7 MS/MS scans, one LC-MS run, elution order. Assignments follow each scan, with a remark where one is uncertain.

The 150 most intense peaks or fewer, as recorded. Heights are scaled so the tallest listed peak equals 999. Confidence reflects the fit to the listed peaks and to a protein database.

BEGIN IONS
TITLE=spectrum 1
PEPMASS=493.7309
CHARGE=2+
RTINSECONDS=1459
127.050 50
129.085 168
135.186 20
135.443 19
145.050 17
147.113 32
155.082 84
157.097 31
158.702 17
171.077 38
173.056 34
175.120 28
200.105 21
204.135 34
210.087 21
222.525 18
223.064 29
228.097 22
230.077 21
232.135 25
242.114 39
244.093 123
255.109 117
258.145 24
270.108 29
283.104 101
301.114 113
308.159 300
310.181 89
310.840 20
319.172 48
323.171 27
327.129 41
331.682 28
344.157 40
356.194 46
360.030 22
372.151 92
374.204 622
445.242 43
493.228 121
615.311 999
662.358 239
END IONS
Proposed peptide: GDAGAP[Oxidation]GAP[Oxidation]GGK, 0.75
Observed mass: 985.447 Da
Fragment annotation:
| m/z | ion |
|---|---|
| 147.113 | y(1) |
| 204.135 | y(2) |
| 374.204 | y(4) |
| 445.242 | y(5) |
| 615.311 | y(7) |
| 308.159 | y(7)²⁺ |
| 173.056 | b(2) |
| 244.093 | b(3) |
| 301.114 | b(4) |
| 372.151 | b(5) |
| 356.194 | y(4)-H2O |
| 283.104 | b(4)-H2O |
| 344.157 | a(5) |
| 171.077 | internal-P[Oxidation]G |
| 200.105 | internal-AGA |
| 228.097 | internal-P[Oxidation]GG |
| 242.114 | internal-GAP[Oxidation] |

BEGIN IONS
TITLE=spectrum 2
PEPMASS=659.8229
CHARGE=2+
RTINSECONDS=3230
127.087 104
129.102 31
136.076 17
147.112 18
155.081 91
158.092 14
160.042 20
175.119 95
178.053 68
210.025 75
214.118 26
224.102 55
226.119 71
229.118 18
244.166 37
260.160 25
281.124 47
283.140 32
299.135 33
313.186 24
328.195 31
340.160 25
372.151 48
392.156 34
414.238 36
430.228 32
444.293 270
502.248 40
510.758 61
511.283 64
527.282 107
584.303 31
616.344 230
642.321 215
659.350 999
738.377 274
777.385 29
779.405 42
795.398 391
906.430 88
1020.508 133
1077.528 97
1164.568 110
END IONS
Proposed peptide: GPSGPQGPGGPP[Oxidation]GP[Oxidation]K, 0.45; else GPSGPQGPGGP[Oxidation]P[Oxidation]GPK, 0.15; else GPSGPQGP[Oxidation]GGPP[Oxidation]GPK, 0.10
Observed mass: 1317.631 Da
Fragment annotation (first sequence):
| m/z | ion |
|---|---|
| 147.112 | y(1) |
| 260.160 | y(2) |
| 430.228 | y(4) |
| 527.282 | y(5) |
| 584.303 | y(6) |
| 738.377 | y(8) |
| 795.398 | y(9) |
| 1020.508 | y(11) |
| 510.758 | y(11)²⁺ |
| 1077.528 | y(12) |
| 1164.568 | y(13) |
| 155.081 | b(2) |
| 299.135 | b(4) |
| 129.102 | y(1)-H2O |
| 906.430 | y(10)-NH3 |
| 502.248 | y(11)-NH3²⁺ |
| 224.102 | b(3)-H2O |
| 281.124 | b(4)-H2O |
| 127.087 | a(2) |
| 214.118 | a(3) |
| 226.119 | internal-PQ |
| 283.140 | internal-GPQ |
| 340.160 | internal-GPQG |

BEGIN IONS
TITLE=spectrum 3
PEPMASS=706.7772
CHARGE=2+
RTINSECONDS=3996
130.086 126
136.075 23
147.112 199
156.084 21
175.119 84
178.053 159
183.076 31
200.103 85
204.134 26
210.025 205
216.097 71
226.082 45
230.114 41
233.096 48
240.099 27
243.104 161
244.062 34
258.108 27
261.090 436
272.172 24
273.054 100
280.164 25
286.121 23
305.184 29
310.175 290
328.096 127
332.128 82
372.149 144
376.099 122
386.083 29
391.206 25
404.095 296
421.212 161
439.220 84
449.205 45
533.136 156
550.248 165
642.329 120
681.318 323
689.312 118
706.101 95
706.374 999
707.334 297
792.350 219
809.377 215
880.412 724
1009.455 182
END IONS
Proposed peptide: C[Pyro-carbamidomethyl]EMEAQNQEYK, 0.75
Observed mass: 1411.540 Da
Fragment annotation:
| m/z | ion |
|---|---|
| 147.112 | y(1) |
| 310.175 | y(2) |
| 439.220 | y(3) |
| 681.318 | y(5) |
| 809.377 | y(6) |
| 880.412 | y(7) |
| 1009.455 | y(8) |
| 273.054 | b(2) |
| 404.095 | b(3) |
| 533.136 | b(4) |
| 130.086 | y(1)-NH3 |
| 421.212 | y(3)-H2O |
| 550.248 | y(4)-NH3 |
| 792.350 | y(6)-NH3 |
| 386.083 | b(3)-H2O |
| 376.099 | a(3) |
| 200.103 | internal-AQ |
| 230.114 | internal-QE-CO |
| 233.096 | internal-EM-CO |
| 240.099 | internal-QE-H2O |
| 258.108 | internal-QE |
| 261.090 | internal-EM |
| 332.128 | internal-MEA |
| 372.149 | internal-NQE |
| 136.075 | immonium Y |

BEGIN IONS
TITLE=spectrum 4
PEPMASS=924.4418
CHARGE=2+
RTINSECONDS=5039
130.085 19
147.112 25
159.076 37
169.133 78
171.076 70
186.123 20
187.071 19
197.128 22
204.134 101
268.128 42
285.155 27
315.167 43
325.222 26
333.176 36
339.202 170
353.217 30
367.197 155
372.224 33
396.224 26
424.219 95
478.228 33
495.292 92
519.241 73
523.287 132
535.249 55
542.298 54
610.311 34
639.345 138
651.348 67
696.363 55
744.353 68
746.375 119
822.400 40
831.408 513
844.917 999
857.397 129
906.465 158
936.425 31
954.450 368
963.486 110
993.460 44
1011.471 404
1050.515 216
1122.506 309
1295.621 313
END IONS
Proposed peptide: GEP[Oxidation]GPVGVQGPP[Oxidation]GPAGEEGK, 0.70
Observed mass: 1846.869 Da
Fragment annotation:
| m/z | ion |
|---|---|
| 147.112 | y(1) |
| 204.134 | y(2) |
| 333.176 | y(3) |
| 519.241 | y(5) |
| 744.353 | y(8) |
| 857.397 | y(9) |
| 954.450 | y(10) |
| 1011.471 | y(11) |
| 1295.621 | y(14) |
| 746.375 | y(16)²⁺ |
| 831.408 | y(18)²⁺ |
| 187.071 | b(2) |
| 130.085 | y(1)-NH3 |
| 186.123 | y(2)-H2O |
| 315.167 | y(3)-H2O |
| 993.460 | y(11)-H2O |
| 1122.506 | y(12)-NH3 |
| 822.400 | y(18)-H2O²⁺ |
| 535.249 | b(6)-H2O |
| 159.076 | a(2) |
| 169.133 | internal-PV-CO |
| 171.076 | internal-P[Oxidation]G |
| 197.128 | internal-PV |
| 268.128 | internal-P[Oxidation]GP |
| 285.155 | internal-GVQ |
| 353.217 | internal-PVGV |
| 367.197 | internal-P[Oxidation]GPV |
| 424.219 | internal-P[Oxidation]GPVG |
| 523.287 | internal-P[Oxidation]GPVGV |

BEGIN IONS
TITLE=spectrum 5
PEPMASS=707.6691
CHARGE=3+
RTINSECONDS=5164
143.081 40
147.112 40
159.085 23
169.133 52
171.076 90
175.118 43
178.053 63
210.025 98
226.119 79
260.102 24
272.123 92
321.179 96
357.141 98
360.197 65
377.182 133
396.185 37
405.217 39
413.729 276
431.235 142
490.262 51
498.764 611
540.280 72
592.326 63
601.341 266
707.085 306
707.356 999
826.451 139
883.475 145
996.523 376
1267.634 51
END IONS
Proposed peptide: GSP[Oxidation]GADGPAGAP[Oxidation]GTP[Oxidation]GPQGIAGQR, 0.30
Observed mass: 2119.985 Da
Fragment annotation:
| m/z | ion |
|---|---|
| 175.118 | y(1) |
| 360.197 | y(3) |
| 431.235 | y(4) |
| 601.341 | y(6) |
| 826.451 | y(8) |
| 413.729 | y(8)²⁺ |
| 883.475 | y(9) |
| 996.523 | y(10) |
| 498.764 | y(10)²⁺ |
| 1267.634 | y(13) |
| 405.217 | y(8)-NH3²⁺ |
| 540.280 | y(11)-H2O²⁺ |
| 143.081 | internal-P[Oxidation]G-CO |
| 171.076 | internal-P[Oxidation]G |
| 226.119 | internal-PQ |
| 272.123 | internal-P[Oxidation]GT |
| 357.141 | internal-P[Oxidation]GAD |
| 396.185 | internal-P[Oxidation]GPQ |

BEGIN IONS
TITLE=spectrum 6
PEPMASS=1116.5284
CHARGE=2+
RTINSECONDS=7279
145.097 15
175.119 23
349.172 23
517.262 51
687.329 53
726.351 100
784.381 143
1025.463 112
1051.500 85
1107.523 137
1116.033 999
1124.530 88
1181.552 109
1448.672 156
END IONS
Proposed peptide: GETGPAGRP[Oxidation]GEVGPP[Oxidation]GPP[Oxidation]GP[Oxidation]AGEK, 0.35
Observed mass: 2231.042 Da
Fragment annotation:
| m/z | ion |
|---|---|
| 517.262 | y(5) |
| 687.329 | y(7) |
| 784.381 | y(8) |
| 1051.500 | y(11) |
| 726.351 | b(8) |
| 1025.463 | b(11) |
| 1124.530 | b(12) |
| 1181.552 | b(13) |
| 1448.672 | b(16) |
| 1107.523 | parent-H2O²⁺ |

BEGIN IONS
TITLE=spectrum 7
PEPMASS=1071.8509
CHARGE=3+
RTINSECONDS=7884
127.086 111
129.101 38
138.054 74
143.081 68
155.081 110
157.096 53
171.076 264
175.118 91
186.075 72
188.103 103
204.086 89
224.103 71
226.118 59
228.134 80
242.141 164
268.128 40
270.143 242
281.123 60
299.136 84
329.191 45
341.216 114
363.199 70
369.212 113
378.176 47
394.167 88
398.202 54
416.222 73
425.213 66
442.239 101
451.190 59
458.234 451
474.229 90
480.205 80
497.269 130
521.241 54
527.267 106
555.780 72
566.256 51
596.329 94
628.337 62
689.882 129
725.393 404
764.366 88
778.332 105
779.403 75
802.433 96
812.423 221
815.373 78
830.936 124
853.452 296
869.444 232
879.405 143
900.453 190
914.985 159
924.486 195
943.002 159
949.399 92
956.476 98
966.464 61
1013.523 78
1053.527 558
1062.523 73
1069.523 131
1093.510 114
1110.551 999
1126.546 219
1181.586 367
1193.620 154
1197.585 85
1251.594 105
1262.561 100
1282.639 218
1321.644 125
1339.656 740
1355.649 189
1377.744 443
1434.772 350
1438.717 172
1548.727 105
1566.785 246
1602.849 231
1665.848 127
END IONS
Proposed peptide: GPSGPP[Oxidation]GP[Oxidation]DGNKGEP[Oxidation]GVVGAVGTAGPSGPSGLPGER, 0.55
Observed mass: 3212.531 Da
Fragment annotation:
| m/z | ion |
|---|---|
| 175.118 | y(1) |
| 458.234 | y(4) |
| 628.337 | y(6) |
| 812.423 | y(8) |
| 869.444 | y(9) |
| 956.476 | y(10) |
| 1053.527 | y(11) |
| 527.267 | y(11)²⁺ |
| 1110.551 | y(12) |
| 555.780 | y(12)²⁺ |
| 1181.586 | y(13) |
| 1282.639 | y(14) |
| 1339.656 | y(15) |
| 1438.717 | y(16) |
| 1566.785 | y(18) |
| 1665.848 | y(19) |
| 155.081 | b(2) |
| 299.136 | b(4) |
| 566.256 | b(7) |
| 966.464 | b(22)²⁺ |
| 398.202 | y(8)-NH3²⁺ |
| 1321.644 | y(15)-H2O |
| 224.103 | b(3)-H2O |
| 281.123 | b(4)-H2O |
| 378.176 | b(5)-H2O |
| 815.373 | b(18)-H2O²⁺ |
| 879.405 | b(20)-H2O²⁺ |
| 127.086 | a(2) |
| 129.101 | internal-GV-CO |
| 143.081 | internal-P[Oxidation]G-CO |
| 157.096 | internal-GV |
| 171.076 | internal-P[Oxidation]G |
| 226.118 | internal-AGP |
| 228.134 | internal-VGA |
| 268.128 | internal-GPP[Oxidation] |
| 270.143 | internal-P[Oxidation]GV |
| 369.212 | internal-P[Oxidation]GVV |
| 497.269 | internal-P[Oxidation]GVVGA |

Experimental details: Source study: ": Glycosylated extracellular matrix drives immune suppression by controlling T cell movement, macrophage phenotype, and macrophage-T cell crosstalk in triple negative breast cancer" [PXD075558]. Material from Homo sapiens was analysed. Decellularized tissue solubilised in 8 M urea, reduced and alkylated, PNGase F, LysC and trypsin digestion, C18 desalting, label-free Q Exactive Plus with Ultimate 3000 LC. Protease for the digest: trypsin.